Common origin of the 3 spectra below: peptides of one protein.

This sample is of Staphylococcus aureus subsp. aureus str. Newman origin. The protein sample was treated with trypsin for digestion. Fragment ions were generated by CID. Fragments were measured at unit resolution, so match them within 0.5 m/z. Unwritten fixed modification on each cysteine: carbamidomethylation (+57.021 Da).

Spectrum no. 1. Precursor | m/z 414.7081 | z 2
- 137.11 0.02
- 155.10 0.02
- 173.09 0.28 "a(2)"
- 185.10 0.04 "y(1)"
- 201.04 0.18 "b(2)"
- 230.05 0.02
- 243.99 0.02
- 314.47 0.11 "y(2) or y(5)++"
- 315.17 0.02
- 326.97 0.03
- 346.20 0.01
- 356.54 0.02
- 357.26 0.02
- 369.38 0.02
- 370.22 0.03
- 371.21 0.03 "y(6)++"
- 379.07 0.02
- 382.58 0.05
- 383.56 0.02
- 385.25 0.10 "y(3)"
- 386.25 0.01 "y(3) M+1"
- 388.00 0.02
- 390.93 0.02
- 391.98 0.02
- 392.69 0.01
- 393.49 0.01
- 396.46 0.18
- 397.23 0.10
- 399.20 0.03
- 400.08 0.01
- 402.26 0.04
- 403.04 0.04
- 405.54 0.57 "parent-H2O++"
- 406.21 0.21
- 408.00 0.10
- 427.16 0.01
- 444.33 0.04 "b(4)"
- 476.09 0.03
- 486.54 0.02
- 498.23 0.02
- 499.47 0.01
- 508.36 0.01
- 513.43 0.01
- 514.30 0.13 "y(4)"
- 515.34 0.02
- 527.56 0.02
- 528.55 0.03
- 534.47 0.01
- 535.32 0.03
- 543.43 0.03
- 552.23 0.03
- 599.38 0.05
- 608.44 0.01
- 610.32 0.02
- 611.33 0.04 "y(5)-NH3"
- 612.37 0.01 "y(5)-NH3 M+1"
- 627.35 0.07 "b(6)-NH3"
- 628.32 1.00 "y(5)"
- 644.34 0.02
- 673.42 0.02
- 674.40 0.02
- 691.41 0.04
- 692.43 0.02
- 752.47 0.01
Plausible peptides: {"SLNEAER(+10.01)": "99%"}

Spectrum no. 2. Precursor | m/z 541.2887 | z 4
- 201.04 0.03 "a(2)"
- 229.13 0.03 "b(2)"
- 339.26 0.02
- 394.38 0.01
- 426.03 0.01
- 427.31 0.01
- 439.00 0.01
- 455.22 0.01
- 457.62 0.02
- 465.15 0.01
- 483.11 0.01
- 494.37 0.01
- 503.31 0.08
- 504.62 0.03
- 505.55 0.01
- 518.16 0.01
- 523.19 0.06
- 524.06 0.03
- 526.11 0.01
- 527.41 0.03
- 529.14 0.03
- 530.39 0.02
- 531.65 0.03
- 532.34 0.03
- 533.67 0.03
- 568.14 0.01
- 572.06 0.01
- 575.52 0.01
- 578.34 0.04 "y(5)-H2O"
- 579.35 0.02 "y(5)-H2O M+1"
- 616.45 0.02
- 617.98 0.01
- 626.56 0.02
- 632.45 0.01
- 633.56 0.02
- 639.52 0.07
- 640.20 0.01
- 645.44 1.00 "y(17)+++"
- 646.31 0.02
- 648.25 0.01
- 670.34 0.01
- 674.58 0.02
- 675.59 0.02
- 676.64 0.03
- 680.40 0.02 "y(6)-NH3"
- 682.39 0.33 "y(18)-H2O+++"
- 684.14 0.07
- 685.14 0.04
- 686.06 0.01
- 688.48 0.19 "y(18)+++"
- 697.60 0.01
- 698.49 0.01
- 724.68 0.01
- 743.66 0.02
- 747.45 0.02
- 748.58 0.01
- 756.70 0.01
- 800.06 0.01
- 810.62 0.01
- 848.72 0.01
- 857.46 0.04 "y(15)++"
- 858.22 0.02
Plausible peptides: {"VEGYDLDHVK(+8.01)VDSTLQSLK(+8.01)": "99%"}

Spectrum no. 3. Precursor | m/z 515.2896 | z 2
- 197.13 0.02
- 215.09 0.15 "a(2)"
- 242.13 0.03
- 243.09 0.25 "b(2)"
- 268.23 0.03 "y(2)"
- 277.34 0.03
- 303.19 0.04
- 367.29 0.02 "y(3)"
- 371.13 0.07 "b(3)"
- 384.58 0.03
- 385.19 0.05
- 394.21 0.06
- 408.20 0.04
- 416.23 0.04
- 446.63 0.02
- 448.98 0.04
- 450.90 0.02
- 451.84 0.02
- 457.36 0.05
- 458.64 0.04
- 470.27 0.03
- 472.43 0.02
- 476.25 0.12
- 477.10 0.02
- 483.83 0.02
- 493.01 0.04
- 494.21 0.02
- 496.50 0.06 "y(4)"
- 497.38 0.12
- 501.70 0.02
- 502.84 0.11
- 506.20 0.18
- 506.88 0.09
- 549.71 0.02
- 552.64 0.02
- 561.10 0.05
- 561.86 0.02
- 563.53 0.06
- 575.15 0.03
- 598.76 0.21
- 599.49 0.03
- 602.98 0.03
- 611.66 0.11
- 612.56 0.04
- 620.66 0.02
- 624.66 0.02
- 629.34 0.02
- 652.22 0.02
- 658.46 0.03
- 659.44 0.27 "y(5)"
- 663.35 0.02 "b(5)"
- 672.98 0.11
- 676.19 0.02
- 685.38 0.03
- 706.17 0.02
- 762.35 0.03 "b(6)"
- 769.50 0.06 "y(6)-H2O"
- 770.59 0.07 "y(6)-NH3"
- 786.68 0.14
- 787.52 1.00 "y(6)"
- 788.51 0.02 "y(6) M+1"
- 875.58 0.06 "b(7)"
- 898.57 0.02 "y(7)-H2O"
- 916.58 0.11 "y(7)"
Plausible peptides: {"LEQYEVLK(+8.01)": "99%"}

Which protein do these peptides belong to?
Septation ring formation regulator EzrA (ezrA, A6QHQ1).

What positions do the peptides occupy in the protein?
LEQYEVLK (181-188), VEGYDLDHVKVDSTLQSLK (244-262), SLNEAER (522-528).

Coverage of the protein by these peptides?
6% of the sequence (34 out of 564 residues).